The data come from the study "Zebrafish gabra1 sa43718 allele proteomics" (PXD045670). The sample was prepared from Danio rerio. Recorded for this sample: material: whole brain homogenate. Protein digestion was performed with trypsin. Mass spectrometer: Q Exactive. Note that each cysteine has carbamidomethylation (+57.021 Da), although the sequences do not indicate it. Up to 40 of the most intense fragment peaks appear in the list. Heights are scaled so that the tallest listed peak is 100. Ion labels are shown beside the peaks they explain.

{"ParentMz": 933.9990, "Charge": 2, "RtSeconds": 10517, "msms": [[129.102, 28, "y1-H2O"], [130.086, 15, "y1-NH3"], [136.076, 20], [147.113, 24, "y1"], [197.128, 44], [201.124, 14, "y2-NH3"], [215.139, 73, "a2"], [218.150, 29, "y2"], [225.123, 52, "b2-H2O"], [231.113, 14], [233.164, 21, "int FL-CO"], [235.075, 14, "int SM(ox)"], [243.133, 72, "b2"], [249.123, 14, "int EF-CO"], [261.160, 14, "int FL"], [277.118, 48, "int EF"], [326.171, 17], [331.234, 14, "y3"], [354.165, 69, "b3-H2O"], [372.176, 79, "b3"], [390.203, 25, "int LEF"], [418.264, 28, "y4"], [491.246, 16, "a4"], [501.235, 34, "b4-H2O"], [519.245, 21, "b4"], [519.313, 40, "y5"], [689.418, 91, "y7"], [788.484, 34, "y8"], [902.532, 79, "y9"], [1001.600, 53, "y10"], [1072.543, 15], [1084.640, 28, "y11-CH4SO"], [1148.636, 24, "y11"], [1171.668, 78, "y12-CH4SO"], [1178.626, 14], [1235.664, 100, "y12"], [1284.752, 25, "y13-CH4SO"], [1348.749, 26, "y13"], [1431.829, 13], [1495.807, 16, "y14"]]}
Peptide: ELEFLSM(ox)VNVGLTSLAK
Estimated confidence: 99%
Runners-up: none found
Modified residues: oxidation on M7
Error: +1.4 ppm
Bond coverage: 14 of 16
Species: Danio rerio
Measured neutral mass: 1865.983 Da